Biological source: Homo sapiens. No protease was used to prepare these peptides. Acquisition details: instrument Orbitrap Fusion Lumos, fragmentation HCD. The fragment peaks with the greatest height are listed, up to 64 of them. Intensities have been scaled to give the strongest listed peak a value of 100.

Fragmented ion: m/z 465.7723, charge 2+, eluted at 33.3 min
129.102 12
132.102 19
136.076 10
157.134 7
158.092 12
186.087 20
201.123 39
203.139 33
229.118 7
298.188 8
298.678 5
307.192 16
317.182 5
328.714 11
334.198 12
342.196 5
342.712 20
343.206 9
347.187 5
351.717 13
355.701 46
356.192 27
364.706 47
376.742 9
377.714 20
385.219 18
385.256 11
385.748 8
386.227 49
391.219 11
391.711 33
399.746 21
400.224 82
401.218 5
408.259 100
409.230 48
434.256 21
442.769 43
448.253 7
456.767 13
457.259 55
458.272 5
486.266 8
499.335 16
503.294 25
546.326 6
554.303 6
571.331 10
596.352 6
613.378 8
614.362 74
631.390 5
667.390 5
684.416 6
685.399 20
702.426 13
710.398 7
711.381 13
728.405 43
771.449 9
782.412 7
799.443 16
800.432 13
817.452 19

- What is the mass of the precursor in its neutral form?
  Evaluating 2 × (m/z − 1.00728) gives 929.530 Da.

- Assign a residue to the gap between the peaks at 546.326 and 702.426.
  Spacing 156.100 -> arginine (R), residue mass 156.101.

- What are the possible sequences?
  DLRTKNAL
How sure: confident, 99%

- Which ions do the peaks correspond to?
  132.102 y1
158.092 NA-CO internal
186.087 NA internal
201.123 a2
203.139 y2
229.118 b2
298.678 b5-H2O++
317.182 y3
342.712 y6-H2O++
343.206 y6-NH3++
351.717 y6++
355.701 b6-H2O++
356.192 b6-NH3++
364.706 b6++
385.219 b3
391.219 b7-H2O++
391.711 b7-NH3++
399.746 y7-NH3++
400.224 b7++
408.259 y7++
456.767 parent-H2O++
457.259 parent-NH3++
458.272 a4
486.266 b4
499.335 LRTK internal
546.326 y5
596.352 b5-H2O
614.362 b5
684.416 y6-H2O
685.399 y6-NH3
702.426 y6
710.398 b6-H2O
711.381 b6-NH3
728.405 b6
771.449 a7
782.412 b7-NH3
799.443 b7

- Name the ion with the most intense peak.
  The peak at m/z 408.259 is assigned to y7++, which represents the last 7 residues (LRTKNAL), charge 2+.

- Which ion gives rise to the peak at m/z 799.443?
  m/z 799.443: b7, the first 7 residues (DLRTKNA), charge 1+.

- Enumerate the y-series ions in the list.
  y1, y2, y3, y5, y6 and y7.

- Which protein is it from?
  Lysosomal Pro-X carboxypeptidase (PRCP, P42785), residues 458 to 465.